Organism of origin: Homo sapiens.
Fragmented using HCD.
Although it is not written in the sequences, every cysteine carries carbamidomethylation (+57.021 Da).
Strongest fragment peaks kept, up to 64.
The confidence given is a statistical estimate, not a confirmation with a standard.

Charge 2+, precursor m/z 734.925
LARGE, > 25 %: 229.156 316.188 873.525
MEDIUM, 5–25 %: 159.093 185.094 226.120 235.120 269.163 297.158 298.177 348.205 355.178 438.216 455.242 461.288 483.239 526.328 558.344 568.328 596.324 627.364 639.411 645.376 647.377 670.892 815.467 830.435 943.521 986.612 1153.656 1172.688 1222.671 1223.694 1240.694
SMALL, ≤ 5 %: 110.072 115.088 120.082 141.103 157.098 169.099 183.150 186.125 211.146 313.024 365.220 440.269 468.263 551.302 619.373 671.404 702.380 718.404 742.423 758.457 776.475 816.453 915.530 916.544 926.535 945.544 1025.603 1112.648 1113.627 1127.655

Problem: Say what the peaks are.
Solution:
m/z 229.156: y2
m/z 873.525: y8
m/z 316.188: y3
m/z 235.120: internal PH
m/z 226.120: b3
m/z 943.521: b9
m/z 526.328: y5
m/z 1240.694: b12
m/z 986.612: y9
m/z 483.239: b5
m/z 1172.688: y10
m/z 297.158: b4
m/z 596.324: b6
m/z 455.242: a5
m/z 348.205: internal IPH
m/z 645.376: internal PHLPIS
m/z 269.163: a4
m/z 558.344: internal PHLPI
m/z 1222.671: b12-H2O
m/z 1153.656: b11
m/z 568.328: b11-H2O²⁺
m/z 185.094: internal SP
m/z 830.435: b8
m/z 355.178: internal PAW
m/z 639.411: y6
m/z 670.892: y12²⁺
m/z 298.177: y3-H2O
m/z 461.288: internal IPHL
m/z 159.093: W immonium
m/z 157.098: internal SP-CO
m/z 169.099: internal PA
m/z 915.530: a9
m/z 468.263: internal PAWI
m/z 776.475: y7
m/z 758.457: y7-H2O
m/z 141.103: internal PA-CO
m/z 702.380: internal PAWIPH
m/z 211.146: y2-H2O
m/z 110.072: H immonium

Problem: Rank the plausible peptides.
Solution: AGPAWIPHLPISPL, probability 99%

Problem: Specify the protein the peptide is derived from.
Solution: Protein STPG3 (STPG3, Q8N7X2), residues 372 to 385.